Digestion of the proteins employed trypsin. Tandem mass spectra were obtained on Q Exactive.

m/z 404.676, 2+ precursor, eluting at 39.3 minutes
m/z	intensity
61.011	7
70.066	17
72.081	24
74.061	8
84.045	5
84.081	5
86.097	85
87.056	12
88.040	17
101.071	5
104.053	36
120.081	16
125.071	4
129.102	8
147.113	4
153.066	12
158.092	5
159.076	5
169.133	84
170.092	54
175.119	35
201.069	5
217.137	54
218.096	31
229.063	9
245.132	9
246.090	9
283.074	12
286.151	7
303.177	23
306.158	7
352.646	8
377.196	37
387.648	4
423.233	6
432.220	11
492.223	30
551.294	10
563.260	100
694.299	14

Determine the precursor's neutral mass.
807.337 Da = 2 × (m/z − 1.00728).

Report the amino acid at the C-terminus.
Arginine (R)

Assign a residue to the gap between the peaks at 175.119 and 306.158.
The spacing of 131.039 matches methionine (M), whose residue mass is 131.040.

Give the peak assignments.
y1 +R 175.119
y2 +M 306.158
y3 +A 377.196
y4 +D 492.223
y5 +A 563.260
y6 +M 694.299
b2 +NM 246.090
y1-NH3 158.092
b2-NH3 229.063
a1 87.056
a2 218.096
immonium D 88.040
immonium M 104.053

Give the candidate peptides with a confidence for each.
NMADAMR, 99%

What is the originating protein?
ATP-citrate synthase (ACLY, P53396, Homo sapiens), residues 555 to 561.